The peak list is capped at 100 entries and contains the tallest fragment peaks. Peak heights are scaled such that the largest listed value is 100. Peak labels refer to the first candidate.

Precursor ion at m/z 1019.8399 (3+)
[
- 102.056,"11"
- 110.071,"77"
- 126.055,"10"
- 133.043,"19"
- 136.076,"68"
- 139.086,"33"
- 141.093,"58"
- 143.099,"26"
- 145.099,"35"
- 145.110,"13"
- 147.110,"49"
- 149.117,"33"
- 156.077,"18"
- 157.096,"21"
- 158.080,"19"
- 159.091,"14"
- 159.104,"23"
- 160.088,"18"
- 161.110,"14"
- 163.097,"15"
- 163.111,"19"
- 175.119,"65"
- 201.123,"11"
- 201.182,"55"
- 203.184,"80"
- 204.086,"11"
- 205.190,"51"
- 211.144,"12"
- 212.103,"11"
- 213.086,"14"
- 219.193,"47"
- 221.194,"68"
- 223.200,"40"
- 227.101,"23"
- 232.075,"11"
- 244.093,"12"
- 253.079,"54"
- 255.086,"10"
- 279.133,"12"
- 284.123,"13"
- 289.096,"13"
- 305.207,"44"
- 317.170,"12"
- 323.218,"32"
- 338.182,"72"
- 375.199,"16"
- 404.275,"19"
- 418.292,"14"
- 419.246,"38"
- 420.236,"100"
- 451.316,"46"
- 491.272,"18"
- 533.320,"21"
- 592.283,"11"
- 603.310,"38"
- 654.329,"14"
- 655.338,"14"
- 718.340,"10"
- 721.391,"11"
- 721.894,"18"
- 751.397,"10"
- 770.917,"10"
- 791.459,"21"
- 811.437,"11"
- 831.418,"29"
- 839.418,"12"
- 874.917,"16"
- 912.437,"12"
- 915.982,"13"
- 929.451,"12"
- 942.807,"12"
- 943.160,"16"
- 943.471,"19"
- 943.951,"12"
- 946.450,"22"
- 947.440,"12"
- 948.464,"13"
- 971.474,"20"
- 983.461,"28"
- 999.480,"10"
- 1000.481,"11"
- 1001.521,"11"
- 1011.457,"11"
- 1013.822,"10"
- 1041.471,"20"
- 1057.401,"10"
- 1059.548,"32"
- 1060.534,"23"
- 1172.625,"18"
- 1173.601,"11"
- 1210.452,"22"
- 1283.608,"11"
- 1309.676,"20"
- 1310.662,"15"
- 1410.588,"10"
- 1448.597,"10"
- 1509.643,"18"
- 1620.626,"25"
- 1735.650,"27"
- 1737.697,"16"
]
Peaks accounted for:
  102.056 Imm-E
  110.071 Imm-H
  136.076 Imm-Y
  175.119 y1
  375.199 y3
  603.310 y5
  655.338 y11²⁺
  718.340 y6
  831.418 y7
  874.917 b14²⁺
  942.807 y22³⁺
  943.471 b15²⁺
  943.951 y16-H2O²⁺
  946.450 y8
  1013.822 prec-H2O³⁺
  1059.548 y9
  1172.625 y10
  1309.676 y11
First choice: SGSPYGGDK(+304.21)EHTLDHLLDLDVEAER
Estimated confidence: 90%
Modifications: an iTRAQ 8-plex tag on K9
Formula: C124[13C]7H205N36[15N]O47
Theoretical neutral mass: 3056.4994 Da
Precursor error: -0.5 ppm
Cleavages seen: 10 of 24
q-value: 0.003
Observed mass: 3056.498 Da
Order not fixed by the main ion series: S1-S3, P4-D14, V21-E22, A23-E24

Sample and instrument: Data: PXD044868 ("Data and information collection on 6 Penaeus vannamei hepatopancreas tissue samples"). organism=Penaeus vannamei. Digestion enzyme: trypsin. Acquisition instrument: Q Exactive HF.